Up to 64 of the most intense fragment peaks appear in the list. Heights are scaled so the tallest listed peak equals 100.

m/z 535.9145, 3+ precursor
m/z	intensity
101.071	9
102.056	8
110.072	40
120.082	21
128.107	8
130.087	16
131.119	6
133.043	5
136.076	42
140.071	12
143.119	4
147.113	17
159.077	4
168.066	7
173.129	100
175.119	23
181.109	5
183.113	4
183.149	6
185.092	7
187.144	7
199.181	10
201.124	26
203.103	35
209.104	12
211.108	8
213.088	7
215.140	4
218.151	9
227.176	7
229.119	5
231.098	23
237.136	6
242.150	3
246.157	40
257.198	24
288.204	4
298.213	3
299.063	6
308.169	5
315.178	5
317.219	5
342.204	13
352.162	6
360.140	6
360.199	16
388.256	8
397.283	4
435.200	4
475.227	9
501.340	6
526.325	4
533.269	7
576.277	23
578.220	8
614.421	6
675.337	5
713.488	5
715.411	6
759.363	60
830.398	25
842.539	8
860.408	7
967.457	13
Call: ETIYTC(cam)YVTDANR
P(correct): 0.98
Error: +4.7 ppm
Share of listed intensity explained: 23%
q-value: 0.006
Protein match: Magnesium transporter MgtE (HMPREF9195_00181, A0AA87THP4)
Neutral mass: 1604.722 Da
Order not fixed by the main ion series: E1-T2, I3-Y7, A11-N12
Fragment annotation:
101.071	9	?
102.056	8	a1+
110.072	40	?
120.082	21	?
128.107	8	?
130.087	16	?
131.119	6	?
133.043	5	imm(C(cam))
136.076	42	imm(Y)
140.071	12	?
143.119	4	?
147.113	17	?
159.077	4	?
168.066	7	?
173.129	100	?
175.119	23	y1+
181.109	5	?
183.113	4	?
183.149	6	?
185.092	7	?
187.144	7	?
199.181	10	?
201.124	26	?
203.103	35	a2+
209.104	12	?
211.108	8	?
213.088	7	b2-H2O+
215.140	4	?
218.151	9	?
227.176	7	?
229.119	5	?
231.098	23	b2+
237.136	6	?
242.150	3	?
246.157	40	?
257.198	24	?
288.204	4	?
298.213	3	?
299.063	6	?
308.169	5	?
315.178	5	?
317.219	5	?
342.204	13	?
352.162	6	?
360.140	6	?
360.199	16	y3+
388.256	8	?
397.283	4	?
435.200	4	?
475.227	9	y4+
501.340	6	?
526.325	4	?
533.269	7	?
576.277	23	y5+
578.220	8	?
614.421	6	?
675.337	5	y6+
713.488	5	?
715.411	6	?
759.363	60	?
830.398	25	?
842.539	8	?
860.408	7	?
967.457	13	?
Likely interfering peptide: TEEVLLAVAK, charge 2, m/z 536.82; its peaks: 147.113 = y1+, 218.151 = y2+, 317.219 = y3+, 360.140 = b3+, 388.256 = y4+, 501.340 = y5+, 614.421 = y6+, 842.539 = y8+

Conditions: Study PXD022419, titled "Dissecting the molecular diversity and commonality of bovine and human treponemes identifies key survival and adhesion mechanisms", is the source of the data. Sample details: material: cell pellet. The digest was prepared with trypsin. The mass spectrometer was Q Exactive.